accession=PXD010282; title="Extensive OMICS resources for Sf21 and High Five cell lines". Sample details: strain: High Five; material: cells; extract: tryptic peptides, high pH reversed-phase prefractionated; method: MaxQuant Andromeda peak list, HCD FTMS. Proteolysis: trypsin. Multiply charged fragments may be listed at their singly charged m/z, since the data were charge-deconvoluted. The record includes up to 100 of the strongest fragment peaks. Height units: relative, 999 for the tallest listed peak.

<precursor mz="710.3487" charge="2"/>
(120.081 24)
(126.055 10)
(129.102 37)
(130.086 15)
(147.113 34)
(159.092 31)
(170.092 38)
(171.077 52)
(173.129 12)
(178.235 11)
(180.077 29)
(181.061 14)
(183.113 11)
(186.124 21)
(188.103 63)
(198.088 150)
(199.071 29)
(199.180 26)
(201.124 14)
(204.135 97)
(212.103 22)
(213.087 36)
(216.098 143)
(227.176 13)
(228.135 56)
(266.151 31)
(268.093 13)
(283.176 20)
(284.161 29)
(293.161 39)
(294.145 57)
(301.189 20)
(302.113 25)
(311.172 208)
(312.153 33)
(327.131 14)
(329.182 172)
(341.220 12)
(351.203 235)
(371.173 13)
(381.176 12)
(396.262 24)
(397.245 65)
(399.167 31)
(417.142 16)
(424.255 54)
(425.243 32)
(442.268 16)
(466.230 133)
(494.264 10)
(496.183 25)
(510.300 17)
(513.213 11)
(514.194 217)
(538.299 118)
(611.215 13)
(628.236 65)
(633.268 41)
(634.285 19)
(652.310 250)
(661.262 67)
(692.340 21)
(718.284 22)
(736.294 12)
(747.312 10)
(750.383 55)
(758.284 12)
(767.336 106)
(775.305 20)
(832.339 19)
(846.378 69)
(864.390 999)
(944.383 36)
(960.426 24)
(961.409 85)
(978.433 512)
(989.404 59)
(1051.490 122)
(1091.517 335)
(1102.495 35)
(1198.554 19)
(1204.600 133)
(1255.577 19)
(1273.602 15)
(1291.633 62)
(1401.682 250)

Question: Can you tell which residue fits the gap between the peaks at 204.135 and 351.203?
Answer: It works out to 147.068, which fits phenylalanine (F) (residue mass 147.068).

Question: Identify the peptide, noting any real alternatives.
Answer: QSIINPDWDFGK - 99%

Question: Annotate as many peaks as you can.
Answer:
147.113,y1
204.135,y2
351.203,y3
466.230,y4
652.310,y5
767.336,y6
864.390,y7
978.433,y8
1091.517,y9
1204.600,y10
1291.633,y11
216.098,b2
329.182,b3
442.268,b4
129.102,y1-H2O
130.086,y1-NH3
186.124,y2-H2O
846.378,y7-H2O
960.426,y8-H2O
961.409,y8-NH3
198.088,b2-H2O
199.071,b2-NH3
311.172,b3-H2O
312.153,b3-NH3
424.255,b4-H2O
425.243,b4-NH3
538.299,b5-H2O
750.383,b7-H2O
1051.490,b9-H2O
1198.554,b10-H2O
1255.577,b11-H2O
188.103,a2
301.189,a3
173.129,int(SI-CO)
183.113,int(SI-H2O)
199.180,int(II-CO)
201.124,int(SI)
212.103,int(NP)
213.087,int(PD)
227.176,int(II)
228.135,int(IN)
302.113,int(DW)
327.131,int(NPD)
341.220,int(IIN)
399.167,int(PDW)
417.142,int(DWD)
513.213,int(NPDW)
514.194,int(PDWD)
661.262,int(PDWDF)
718.284,int(PDWDFG)
120.081,F immonium
159.092,W immonium

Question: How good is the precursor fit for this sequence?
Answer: theoretical_mz=710.3488; error=-0.1 ppm.

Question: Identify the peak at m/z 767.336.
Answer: At m/z 767.336 the ion is y6, which denotes the last 6 residues (DWDFGK), charge 1+.

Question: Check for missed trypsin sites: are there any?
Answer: There are none.

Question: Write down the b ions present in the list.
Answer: b2, b3 and b4.